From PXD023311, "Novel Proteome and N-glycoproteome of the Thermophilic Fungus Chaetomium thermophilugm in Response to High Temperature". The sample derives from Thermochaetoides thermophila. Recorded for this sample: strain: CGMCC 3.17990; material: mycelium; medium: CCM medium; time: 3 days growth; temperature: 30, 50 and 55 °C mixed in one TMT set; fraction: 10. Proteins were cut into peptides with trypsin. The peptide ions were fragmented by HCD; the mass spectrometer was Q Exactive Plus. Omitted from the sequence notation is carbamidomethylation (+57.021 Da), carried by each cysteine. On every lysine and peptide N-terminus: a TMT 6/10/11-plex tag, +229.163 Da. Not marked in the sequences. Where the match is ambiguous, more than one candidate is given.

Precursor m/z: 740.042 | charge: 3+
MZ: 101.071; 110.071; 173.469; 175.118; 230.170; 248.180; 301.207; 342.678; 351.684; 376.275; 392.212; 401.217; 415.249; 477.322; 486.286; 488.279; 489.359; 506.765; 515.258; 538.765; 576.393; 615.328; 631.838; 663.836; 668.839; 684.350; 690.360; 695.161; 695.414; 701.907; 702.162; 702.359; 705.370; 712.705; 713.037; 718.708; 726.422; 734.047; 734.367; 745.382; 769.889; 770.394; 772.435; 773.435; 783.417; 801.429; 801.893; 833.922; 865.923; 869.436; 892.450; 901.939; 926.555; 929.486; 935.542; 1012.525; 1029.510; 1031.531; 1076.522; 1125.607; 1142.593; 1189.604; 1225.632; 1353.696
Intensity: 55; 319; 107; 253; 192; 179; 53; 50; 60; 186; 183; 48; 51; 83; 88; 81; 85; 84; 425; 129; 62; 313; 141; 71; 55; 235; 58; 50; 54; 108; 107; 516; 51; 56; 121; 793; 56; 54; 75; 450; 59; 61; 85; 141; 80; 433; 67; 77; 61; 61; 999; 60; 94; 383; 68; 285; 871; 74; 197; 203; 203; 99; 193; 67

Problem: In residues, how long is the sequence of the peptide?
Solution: Residue count: 17.

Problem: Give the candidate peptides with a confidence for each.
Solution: ANAESVQM[Oxidation]IHFEQAIER, probability 0.99

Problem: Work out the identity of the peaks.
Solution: immonium Q 101.07 | immonium H 110.07 | y1 175.12 | whole tag 230.17 | b1 301.21 | b2 415.25 | b3 486.29 | y4 488.28 | y8++ 515.26 | b4 615.33 | b10++ 663.84 | b5-H2O 684.35 | b5 702.36 | prec-CH4SO+++ 718.71 | prec-NH3+++ 734.37 | y6 745.38 | a6 773.44 | b6-H2O 783.42 | b6 801.43 | b12++ 801.89 | b13++ 865.92 | y7 892.45 | b7 929.49 | b8-CH4SO 1012.53 | y8 1029.51 | b8 1076.52 | b9-CH4SO 1125.61 | y9 1142.59 | b9 1189.60 | y10-CH4SO 1225.63 | y11-CH4SO 1353.70